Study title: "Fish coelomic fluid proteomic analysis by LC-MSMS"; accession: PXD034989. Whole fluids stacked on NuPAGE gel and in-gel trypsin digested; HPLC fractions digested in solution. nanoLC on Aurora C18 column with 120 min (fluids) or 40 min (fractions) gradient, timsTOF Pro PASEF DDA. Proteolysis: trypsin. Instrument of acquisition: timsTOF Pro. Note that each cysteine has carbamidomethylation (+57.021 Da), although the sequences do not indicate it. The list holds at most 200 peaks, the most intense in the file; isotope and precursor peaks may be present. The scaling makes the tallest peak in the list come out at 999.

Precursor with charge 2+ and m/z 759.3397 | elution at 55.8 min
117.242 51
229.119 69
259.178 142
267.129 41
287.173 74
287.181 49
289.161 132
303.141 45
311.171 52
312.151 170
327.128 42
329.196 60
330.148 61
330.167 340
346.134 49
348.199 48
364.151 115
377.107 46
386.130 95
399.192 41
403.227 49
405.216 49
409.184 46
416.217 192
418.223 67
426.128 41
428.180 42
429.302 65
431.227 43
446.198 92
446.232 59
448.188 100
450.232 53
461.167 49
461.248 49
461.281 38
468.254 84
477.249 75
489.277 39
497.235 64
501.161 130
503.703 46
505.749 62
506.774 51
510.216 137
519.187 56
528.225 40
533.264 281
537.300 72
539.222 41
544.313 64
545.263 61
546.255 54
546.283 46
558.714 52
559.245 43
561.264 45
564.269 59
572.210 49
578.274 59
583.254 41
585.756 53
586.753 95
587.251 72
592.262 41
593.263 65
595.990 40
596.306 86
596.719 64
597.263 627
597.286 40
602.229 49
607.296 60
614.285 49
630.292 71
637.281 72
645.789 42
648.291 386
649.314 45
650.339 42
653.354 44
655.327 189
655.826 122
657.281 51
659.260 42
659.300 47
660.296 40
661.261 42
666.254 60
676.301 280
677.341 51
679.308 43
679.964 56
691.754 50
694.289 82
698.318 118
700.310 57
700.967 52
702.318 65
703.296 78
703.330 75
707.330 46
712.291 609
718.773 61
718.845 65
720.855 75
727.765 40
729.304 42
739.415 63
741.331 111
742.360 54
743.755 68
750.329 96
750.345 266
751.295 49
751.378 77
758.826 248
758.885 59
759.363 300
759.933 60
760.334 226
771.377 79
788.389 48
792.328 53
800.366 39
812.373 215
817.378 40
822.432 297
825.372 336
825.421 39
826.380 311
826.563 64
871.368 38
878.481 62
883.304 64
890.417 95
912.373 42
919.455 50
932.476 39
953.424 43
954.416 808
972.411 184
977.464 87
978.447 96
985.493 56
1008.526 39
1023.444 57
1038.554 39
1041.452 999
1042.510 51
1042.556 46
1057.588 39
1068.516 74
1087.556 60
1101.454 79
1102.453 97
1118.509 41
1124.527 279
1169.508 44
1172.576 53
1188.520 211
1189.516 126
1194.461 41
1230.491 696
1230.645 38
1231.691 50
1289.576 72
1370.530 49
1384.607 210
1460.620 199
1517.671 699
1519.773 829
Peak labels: b2 = 229.119 | b3-H2O = 312.151 | b3 = 330.167 | int FSE = 364.151 | y3 = 409.184 | y5-CH4SO = 533.264 | b5-H2O = 546.255 | b5 = 564.269 | y10-H2O²⁺ = 585.756 | y5 = 597.263 | y6-CH4SO = 648.291 | y6-H2O = 694.289 | y6 = 712.291 | precursor-H2O²⁺ = 750.345 | b7-H2O = 788.389 | y7 = 825.372 | y7+i = 826.380 | y8-CH4SO = 890.417 | y8 = 954.416 | y9-H2O = 1023.444 | y9 = 1041.452 | y10-CH4SO = 1124.527 | y10 = 1188.520 | y10+i = 1189.516 | y11 = 1289.576 | precursor = 1517.671
Peptide call: DLTFSEIDSTSM[Oxidation]R 99%
Formula: C62H100N16O26S
Calculated mass: 1516.6715 Da
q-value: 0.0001
Precursor neutral mass: 1516.665 Da